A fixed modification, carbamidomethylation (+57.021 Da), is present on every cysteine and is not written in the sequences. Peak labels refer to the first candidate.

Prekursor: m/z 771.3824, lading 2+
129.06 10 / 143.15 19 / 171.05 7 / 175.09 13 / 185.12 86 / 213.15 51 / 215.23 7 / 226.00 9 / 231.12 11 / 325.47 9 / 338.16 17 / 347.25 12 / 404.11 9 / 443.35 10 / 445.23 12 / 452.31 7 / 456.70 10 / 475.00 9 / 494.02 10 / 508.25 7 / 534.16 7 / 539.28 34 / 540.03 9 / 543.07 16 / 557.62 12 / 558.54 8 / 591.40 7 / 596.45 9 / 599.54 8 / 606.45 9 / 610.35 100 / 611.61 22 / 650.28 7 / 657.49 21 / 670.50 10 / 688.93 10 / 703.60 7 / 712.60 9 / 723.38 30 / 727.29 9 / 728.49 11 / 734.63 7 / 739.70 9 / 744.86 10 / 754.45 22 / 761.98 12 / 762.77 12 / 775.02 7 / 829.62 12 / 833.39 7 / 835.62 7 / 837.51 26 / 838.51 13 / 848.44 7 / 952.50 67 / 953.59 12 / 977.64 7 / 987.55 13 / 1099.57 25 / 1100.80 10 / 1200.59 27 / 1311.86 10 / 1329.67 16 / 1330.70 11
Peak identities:
610.35	y5
185.12	a2
952.50	y8
213.15	b2
539.28	y4
723.38	y6
1200.59	y10
837.51	y7
1099.57	y9
338.16	y2
1329.67	y11
175.09	y1
838.51	y7 13C
953.59	y8 13C
1330.70	y11 13C
443.35	b4
452.31	y3
Suggested sequence: VLETFDNIASNYR
Est. probability: 99%
Modified residues: none
Chemical formula: C68H104N18O23
Calculated mass: 1540.7522 Da
Precursor mass error: -1.2 ppm
Intensity explained: 53%
Bond coverage: 11 of 12
Protein match: RNA polymerase sigma factor RpoD (rpoD, A0A2N9AYB8)
Protein positions: 259-271
Species: Methylorubrum extorquens
Stretches of unproven order: V1-L2

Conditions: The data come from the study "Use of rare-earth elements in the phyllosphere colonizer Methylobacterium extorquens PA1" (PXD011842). Species: Methylorubrum extorquens PA1. Conditions of this sample: strain: PA1; material: bacterial cells. Proteolysis was carried out with trypsin. How were the spectra acquired? On Orbitrap Fusion, using HCD. Low-resolution MS/MS; allow 0.5 m/z on fragment masses.